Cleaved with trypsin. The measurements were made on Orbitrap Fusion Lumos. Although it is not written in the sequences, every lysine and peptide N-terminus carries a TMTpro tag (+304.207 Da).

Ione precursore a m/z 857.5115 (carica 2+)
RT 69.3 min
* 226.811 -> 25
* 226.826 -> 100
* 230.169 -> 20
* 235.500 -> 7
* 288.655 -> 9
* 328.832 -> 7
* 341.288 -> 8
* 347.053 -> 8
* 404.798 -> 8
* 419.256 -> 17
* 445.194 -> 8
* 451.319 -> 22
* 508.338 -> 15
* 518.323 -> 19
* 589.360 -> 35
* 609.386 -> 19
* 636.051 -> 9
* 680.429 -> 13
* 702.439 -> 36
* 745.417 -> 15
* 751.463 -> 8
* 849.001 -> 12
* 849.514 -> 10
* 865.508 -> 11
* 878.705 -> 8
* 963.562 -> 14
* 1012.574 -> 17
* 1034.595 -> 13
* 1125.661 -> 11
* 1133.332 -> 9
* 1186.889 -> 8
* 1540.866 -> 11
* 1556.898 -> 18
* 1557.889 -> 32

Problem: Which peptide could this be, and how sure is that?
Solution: NVAIFNAATGK (confidence 99%)

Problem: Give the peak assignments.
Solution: b1+ at 419.256, y1+ at 451.319, y2+ at 508.338, b2+ at 518.323, b3+ at 589.360, y3+ at 609.386, y4+ at 680.429, b4+ at 702.439, y5+ at 751.463, parent-NH3++ at 849.001, b5+ at 849.514, y6+ at 865.508, b6+ at 963.562, y7+ at 1012.574, b7+ at 1034.595, y8+ at 1125.661